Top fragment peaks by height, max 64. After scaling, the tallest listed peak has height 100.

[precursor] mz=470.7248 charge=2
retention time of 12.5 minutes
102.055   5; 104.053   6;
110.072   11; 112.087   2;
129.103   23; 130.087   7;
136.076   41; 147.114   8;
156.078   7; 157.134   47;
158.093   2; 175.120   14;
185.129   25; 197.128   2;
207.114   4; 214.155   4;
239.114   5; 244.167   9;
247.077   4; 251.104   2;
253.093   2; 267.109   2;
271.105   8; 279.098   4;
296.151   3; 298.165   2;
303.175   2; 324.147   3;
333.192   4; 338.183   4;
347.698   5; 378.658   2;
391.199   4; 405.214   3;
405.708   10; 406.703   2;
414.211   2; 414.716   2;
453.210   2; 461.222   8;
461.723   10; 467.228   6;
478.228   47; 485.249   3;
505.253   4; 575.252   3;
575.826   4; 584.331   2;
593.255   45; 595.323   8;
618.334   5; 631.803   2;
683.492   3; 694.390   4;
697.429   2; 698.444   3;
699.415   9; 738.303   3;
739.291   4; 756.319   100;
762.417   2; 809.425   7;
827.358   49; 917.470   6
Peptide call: LAYDSSER (99%)
Molecular formula: C39H61N11O16
Theoretical neutral mass: 939.4298 Da
Bonds covered: 6 of 7
Matched peaks: 175.120: y1 +R; 391.199: y3 +SE; 478.228: y4 +S; 593.255: y5 +D; 756.319: y6 +Y; 827.358: y7 +A; 185.129: b2 +LA; 158.093: y1-NH3; 738.303: y6-H2O; 739.291: y6-NH3; 157.134: a2; 461.723: prec-H2O(2+); 251.104: internal YD-CO; 279.098: internal YD; 102.055: immonium E; 112.087: immonium R-NH3; 136.076: immonium Y

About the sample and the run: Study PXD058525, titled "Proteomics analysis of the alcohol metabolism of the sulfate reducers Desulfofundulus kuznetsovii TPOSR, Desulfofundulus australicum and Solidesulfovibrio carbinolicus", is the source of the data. Sample conditions: material: cells; genotype: wild type; treatment: electron donor: methanol; dose: 20 mM; medium: sulfate basal medium with cobalt and vitamin B12; time: mid-exponential phase. Proteins were subjected to digestion with trypsin. Peptides were fragmented with HCD and the spectra were recorded on Orbitrap Exploris 480.